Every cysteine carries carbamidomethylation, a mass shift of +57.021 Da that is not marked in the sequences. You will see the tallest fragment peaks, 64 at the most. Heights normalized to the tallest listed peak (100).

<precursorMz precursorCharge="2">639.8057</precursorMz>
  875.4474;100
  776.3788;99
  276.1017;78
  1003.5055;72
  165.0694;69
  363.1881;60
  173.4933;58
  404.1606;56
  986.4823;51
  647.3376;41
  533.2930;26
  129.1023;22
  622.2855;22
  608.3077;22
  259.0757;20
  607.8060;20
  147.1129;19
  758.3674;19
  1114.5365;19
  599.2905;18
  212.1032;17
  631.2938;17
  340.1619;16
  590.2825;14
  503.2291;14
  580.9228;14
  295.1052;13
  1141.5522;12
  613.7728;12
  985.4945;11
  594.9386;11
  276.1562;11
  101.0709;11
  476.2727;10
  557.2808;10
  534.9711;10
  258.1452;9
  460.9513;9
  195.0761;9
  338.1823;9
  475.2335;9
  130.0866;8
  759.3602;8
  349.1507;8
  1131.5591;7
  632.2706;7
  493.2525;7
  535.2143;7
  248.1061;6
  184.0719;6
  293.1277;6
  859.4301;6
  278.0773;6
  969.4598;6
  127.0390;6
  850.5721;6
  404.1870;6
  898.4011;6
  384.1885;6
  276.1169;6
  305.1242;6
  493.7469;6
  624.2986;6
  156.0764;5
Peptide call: M[+15.9949]QQVENGLSEK
Probability correct: 99%
Modifications: oxidation on M1
Monoisotopic mass: 1277.5922 Da
Precursor error: +3.7 ppm
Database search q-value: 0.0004
Taxon: Homo sapiens
Order not shown by the fragments: none
Annotated peaks: imm(Q) 101.07, y_1-H2O 129.10, y_1-NH3 130.09, y_1 147.11, b_2-CH4SO 212.10, a_2 248.11, y_2-H2O 258.15, b_2-NH3 259.08, b_2 276.10, y_2 276.16, b_3-CH4SO 340.16, y_3 363.19, b_3 404.16, a_4 475.23, y_4 476.27, y_9-H2O++ 493.25, y_9-NH3++ 493.75, b_4 503.23, y_5 533.29, y_10-H2O++ 557.28, prec-CH4SO++ 607.81, prec-CH4SO++ M+1 608.31, prec-NH3++ 631.29, b_5 632.27, y_6 647.34, y_7-H2O 758.37, y_7-NH3 759.36, y_7 776.38, y_8 875.45, b_8-H2O 898.40, y_9-H2O 985.49, y_9-NH3 986.48, y_9 1003.51, y_10-NH3 1114.54, y_10 1131.56

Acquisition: Protein cleavage by trypsin. Fragment spectra were generated by HCD and measured on Orbitrap Fusion.